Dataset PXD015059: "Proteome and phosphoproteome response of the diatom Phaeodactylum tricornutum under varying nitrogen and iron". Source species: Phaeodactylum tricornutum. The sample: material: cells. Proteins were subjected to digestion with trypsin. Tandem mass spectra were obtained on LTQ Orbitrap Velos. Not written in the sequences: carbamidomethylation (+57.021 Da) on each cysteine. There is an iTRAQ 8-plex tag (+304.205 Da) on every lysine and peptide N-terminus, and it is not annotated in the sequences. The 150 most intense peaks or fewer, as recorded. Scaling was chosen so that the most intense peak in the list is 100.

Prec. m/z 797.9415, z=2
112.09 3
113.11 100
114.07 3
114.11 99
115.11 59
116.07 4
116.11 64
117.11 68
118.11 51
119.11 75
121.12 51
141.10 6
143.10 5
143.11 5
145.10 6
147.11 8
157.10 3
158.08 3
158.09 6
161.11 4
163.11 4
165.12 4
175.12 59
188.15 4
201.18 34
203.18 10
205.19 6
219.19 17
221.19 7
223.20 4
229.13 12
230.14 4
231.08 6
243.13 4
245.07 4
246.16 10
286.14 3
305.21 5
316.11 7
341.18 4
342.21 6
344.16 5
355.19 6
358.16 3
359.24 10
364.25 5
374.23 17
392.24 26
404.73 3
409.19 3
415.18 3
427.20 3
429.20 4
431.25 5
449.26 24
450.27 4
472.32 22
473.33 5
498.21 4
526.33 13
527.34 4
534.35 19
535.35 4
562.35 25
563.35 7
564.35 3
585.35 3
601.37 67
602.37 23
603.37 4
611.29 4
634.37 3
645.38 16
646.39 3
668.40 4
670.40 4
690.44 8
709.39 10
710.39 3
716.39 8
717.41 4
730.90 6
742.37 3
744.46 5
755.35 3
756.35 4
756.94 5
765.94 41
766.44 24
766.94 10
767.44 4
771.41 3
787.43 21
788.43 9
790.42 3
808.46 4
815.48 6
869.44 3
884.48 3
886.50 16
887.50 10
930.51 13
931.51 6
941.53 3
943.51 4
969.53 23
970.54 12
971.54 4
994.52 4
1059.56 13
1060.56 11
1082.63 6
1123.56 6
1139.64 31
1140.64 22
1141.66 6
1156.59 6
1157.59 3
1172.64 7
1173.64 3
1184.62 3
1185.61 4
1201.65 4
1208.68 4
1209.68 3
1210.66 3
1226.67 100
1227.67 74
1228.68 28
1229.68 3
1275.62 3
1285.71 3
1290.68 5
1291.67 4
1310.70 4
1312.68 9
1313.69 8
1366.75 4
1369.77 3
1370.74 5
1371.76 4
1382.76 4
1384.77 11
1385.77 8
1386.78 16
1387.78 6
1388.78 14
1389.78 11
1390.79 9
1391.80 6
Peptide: SGLM[Oxidation]VADEIIAR (prob. 99%)
Modifications: oxidation on M4
Elemental formula: C61[13C]7H119N18[15N]O22S
Monoisotopic mass: 1593.8703 Da
Precursor mass error: -1.2 ppm
Bonds covered: 11 of 11
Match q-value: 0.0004
Identified fragments: 113.11 (reporter); 114.11 (reporter); 119.11 (reporter); 117.11 (reporter); 601.37 (y5); 116.11 (reporter); 175.12 (y1); 115.11 (reporter); 118.11 (reporter); 121.12 (reporter); 765.94 (precursor-CH4SO(2+)); 1139.64 (y11-CH4SO); 392.24 (b1); 562.35 (b3); 766.44 (precursor-CH4SO(2+) isotope); 449.26 (b2); 602.37 (y5 isotope); 969.53 (y9-CH4SO); 1140.64 (y11-CH4SO isotope); 472.32 (y4); 787.43 (y7); 534.35 (a3); 645.38 (b4-CH4SO); 886.50 (y8); 930.51 (b7-CH4SO); 1059.56 (b8-CH4SO); 970.54 (y9-CH4SO isotope); 229.13 (y2-NH3); 1060.56 (b8-CH4SO isotope); 246.16 (y2); 359.24 (y3); 709.39 (b4); 887.50 (y8 isotope); 766.94 (precursor-CH4SO(2+) 2nd isotope); 788.43 (y7 isotope); 716.39 (y6); 1172.64 (b9-CH4SO); 563.35 (b3 isotope); 316.11 (int. ADE); 342.21 (y3-NH3); 1123.56 (b8); 158.09 (y1-NH3); 931.51 (b7-CH4SO isotope); 431.25 (b2-H2O); 744.46 (b5-CH4SO); 305.21 (intact tag); 364.25 (a1); 473.33 (y4 isotope); 535.35 (a3 isotope); 429.20 (int. ADEI); 808.46 (b5); 971.54 (y9-CH4SO 2nd isotope); 994.52 (b7); 450.27 (b2 isotope); 603.37 (y5 2nd isotope); 646.39 (b4-CH4SO isotope); 112.09 (imm(R-NH3)); 415.18 (int. VADE); 286.14 (int. VAD); 564.35 (b3 2nd isotope); 358.16 (int. DEI); 1173.64 (b9-CH4SO isotope); 710.39 (b4 isotope)